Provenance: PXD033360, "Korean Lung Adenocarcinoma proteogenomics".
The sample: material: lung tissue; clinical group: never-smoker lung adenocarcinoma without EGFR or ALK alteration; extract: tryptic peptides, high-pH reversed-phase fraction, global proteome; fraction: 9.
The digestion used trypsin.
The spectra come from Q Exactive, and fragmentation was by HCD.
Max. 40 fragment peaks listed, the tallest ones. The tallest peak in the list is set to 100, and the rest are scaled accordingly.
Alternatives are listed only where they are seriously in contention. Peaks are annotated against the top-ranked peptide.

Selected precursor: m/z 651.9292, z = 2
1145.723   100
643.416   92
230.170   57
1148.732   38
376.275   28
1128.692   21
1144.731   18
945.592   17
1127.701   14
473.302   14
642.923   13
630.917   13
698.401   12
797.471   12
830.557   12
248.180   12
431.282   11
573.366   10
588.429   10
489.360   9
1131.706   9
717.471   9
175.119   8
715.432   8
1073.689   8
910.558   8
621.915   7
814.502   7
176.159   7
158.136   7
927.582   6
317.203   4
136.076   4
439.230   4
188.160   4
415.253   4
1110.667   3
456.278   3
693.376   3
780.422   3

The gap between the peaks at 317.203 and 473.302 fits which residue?
The distance between the peaks is 156.099, which fits the residue mass of arginine (R), 156.101.

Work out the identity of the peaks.
y1	376.275
y2	489.360
y3	588.429
y4	717.471
y5	830.557
b1	317.203
b2	473.302
b4	715.432
b5	814.502
b6	927.582
b2-NH3	456.278
b4-NH3	698.401
b5-NH3	797.471
b6-NH3	910.558
precursor-H2O^2+	642.923
precursor-NH3^2+	643.416
whole tag	230.170

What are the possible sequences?
(tmt)-SRIEVLK(tmt) (0.99)